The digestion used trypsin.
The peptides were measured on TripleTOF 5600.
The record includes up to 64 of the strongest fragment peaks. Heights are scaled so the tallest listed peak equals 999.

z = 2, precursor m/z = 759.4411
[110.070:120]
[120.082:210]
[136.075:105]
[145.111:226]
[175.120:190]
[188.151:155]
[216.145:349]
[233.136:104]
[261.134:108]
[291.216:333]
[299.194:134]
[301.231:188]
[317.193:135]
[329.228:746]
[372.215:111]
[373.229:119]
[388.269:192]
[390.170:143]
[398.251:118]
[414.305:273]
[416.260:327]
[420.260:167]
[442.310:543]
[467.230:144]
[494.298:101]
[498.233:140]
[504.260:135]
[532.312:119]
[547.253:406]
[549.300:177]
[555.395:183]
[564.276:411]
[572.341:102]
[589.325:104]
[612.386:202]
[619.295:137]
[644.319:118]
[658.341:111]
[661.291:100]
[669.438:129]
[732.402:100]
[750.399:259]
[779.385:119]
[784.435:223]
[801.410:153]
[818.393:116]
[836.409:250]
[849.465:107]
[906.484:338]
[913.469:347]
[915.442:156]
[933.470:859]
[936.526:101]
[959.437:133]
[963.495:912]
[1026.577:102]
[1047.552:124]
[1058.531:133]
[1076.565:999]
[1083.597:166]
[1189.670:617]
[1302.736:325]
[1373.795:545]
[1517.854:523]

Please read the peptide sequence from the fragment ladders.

The precursor at m/z 759.4411 with charge 2+ has a neutral mass of 1516.868 Da.

y ladder, starting at 19.018 for water plus a proton, read from the C-terminus:
y1 175.120: +156.102 = R
y3 467.230: +292.110 = a mass that would fit E + Y
y4 564.276: +97.046 = P
y? 906.484: +342.208 = a gap of unknown composition
y? 963.495: +57.011 = G
y? 1076.565: +113.070 = L/I
y? 1302.736: +226.171 = a gap consistent with L/I + L/I
Going from the last y ion to the whole peptide (MH+): 215.14 = A with the terminal +144.10

From a start of one proton (1.007), the b ions read from the N-terminal end:
b1 216.145: +215.138 = A with the terminal +144.10
b2 329.228: +113.083 = L/I
b3 442.310: +113.082 = L/I
b4 555.395: +113.085 = L/I
b? 669.438: +114.043 = a gap consistent with N, or G + G

The complement of y 906.484 lies 57.04 from b 669.438: G
The complement of y 564.276 lies 285.17 from b 669.438: a gap of unknown composition

Putting the steps together: [iTRAQ4plex]-ALLLGG[285.17 Da]P[292.110 Da]R. This is not a full sequence. Any L could be I.

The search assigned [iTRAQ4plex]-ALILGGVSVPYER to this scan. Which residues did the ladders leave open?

The gap of 285.17 is VSV, calculated 285.169.
The gap of 292.110 is YE, calculated 292.106.
Total: 1516.874 Da calculated, 1516.868 Da from the precursor.

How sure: 99%
Peaks accounted for: 175.12 [y1 +R], 467.23 [y3 +YE], 564.28 [y4 +P], 906.48 [y8], 963.50 [y9 +G], 1076.57 [y10 +L], 1189.67 [y11 +I], 1302.74 [y12 +L], 216.15 [b1 +[iTRAQ4plex]-A], 329.23 [b2 +L], 442.31 [b3 +I], 555.40 [b4 +L], 669.44 [b6 +GG], 547.25 [y4-NH3], 188.15 [a1], 301.23 [a2], 136.08 [immonium Y]
Probably mixed in: [iTRAQ4plex]-ATVPVGDEIGFLPGTEEEK[iTRAQ4plex] (3+, m/z 759.40): 291.22 [y1], 317.19 [b2], 416.26 [b3], 549.30 [y3], 779.39 [y5], 836.41 [y6], 913.47 [b8]